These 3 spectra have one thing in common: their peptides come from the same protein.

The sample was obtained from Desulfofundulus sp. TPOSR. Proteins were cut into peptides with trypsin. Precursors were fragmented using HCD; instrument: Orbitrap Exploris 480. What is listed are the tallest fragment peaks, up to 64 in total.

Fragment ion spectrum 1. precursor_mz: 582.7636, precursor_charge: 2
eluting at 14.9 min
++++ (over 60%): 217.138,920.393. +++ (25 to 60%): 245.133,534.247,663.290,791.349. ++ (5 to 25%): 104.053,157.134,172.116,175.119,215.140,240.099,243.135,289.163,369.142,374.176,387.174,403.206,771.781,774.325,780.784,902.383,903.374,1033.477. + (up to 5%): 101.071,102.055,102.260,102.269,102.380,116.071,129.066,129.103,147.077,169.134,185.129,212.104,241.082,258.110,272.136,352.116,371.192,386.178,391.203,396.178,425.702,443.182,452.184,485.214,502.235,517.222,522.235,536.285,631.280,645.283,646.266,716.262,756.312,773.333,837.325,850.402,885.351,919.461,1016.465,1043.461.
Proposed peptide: MLEQEMNNR (high)
Labelled peaks: 101.071 -> imm Q; 102.055 -> imm E; 104.053 -> imm M; 175.119 -> y1; 215.140 -> int. LE-CO; 217.138 -> a2; 240.099 -> int. EQ-H2O; 243.135 -> int. LE; 245.133 -> b2; 258.110 -> int. EQ; 272.136 -> y2-NH3; 289.163 -> y2; 371.192 -> int. LEQ; 374.176 -> b3; 386.178 -> y3-NH3; 387.174 -> y6-H2O^2+; 396.178 -> y6^2+; 403.206 -> y3; 452.184 -> y7-NH3^2+; 485.214 -> b4-NH3; 502.235 -> b4; 517.222 -> y4-NH3; 534.247 -> y4; 631.280 -> b5; 645.283 -> y5-H2O; 646.266 -> y5-NH3; 663.290 -> y5; 773.333 -> y6-H2O; 774.325 -> y6-NH3; 791.349 -> y6; 902.383 -> y7-H2O; 903.374 -> y7-NH3; 920.393 -> y7; 1033.477 -> y8

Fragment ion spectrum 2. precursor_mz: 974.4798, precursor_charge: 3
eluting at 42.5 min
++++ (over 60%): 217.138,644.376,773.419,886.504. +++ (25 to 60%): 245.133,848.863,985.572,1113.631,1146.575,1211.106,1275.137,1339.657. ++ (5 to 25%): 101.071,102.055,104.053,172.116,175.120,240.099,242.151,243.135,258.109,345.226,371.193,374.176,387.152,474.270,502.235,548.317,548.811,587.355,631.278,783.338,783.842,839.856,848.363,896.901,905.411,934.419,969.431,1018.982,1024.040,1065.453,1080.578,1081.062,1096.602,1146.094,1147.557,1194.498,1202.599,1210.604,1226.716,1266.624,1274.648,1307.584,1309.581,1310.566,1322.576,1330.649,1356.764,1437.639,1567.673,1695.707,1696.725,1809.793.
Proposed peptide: MLEQEMNNRYGAEEIQVLEGLEAVR (high)
Labelled peaks: 101.071 -> imm Q; 102.055 -> imm E; 104.053 -> imm M; 175.120 -> y1; 217.138 -> a2; 240.099 -> int. EQ-H2O; 242.151 -> int. IQ; 243.135 -> int. LE; 245.133 -> b2; 258.109 -> int. EQ; 345.226 -> y3; 371.193 -> int. LEQ; 374.176 -> b3; 387.152 -> int. EQE; 474.270 -> y4; 502.235 -> b4; 548.317 -> y10-H2O^2+; 548.811 -> y10-NH3^2+; 587.355 -> y5; 631.278 -> b5; 644.376 -> y6; 773.419 -> y7; 783.842 -> b13^2+; 839.856 -> b14-NH3^2+; 848.363 -> b14^2+; 848.863 -> b14^2+ 13C; 886.504 -> y8; 985.572 -> y9; 1096.602 -> y10-NH3; 1113.631 -> y10; 1210.604 -> y21^2+; 1226.716 -> y11; 1309.581 -> b10; 1330.649 -> y23-NH3^2+; 1437.639 -> b12; 1695.707 -> b14

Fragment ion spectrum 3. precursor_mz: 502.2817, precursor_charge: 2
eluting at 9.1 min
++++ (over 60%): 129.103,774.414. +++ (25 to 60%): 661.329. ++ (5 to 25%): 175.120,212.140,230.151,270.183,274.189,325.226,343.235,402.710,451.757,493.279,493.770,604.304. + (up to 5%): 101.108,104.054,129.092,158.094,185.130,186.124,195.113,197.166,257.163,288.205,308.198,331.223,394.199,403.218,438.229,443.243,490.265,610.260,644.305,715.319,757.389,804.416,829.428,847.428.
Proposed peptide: TKLGNSEVR (high)
Labelled peaks: 101.108 -> imm K; 158.094 -> y1-NH3; 175.120 -> y1; 212.140 -> b2-H2O; 230.151 -> b2; 257.163 -> y2-NH3; 274.189 -> y2; 325.226 -> b3-H2O; 343.235 -> b3; 443.243 -> y8-NH3^2+; 451.757 -> y8^2+; 490.265 -> y4; 493.279 -> precursor-H2O^2+; 493.770 -> precursor-NH3^2+; 604.304 -> y5; 644.305 -> y6-NH3; 661.329 -> y6; 757.389 -> y7-NH3; 774.414 -> y7

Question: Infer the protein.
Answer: DNA gyrase subunit B (gyrB, A0A1M6D121, Desulfofundulus thermosubterraneus).

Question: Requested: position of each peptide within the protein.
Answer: MLEQEMNNR (1-9), MLEQEMNNRYGAEEIQVLEGLEAVR (1-25), TKLGNSEVR (341-349).

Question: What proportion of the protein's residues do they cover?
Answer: Covered: 34 of 636 residues = 5%.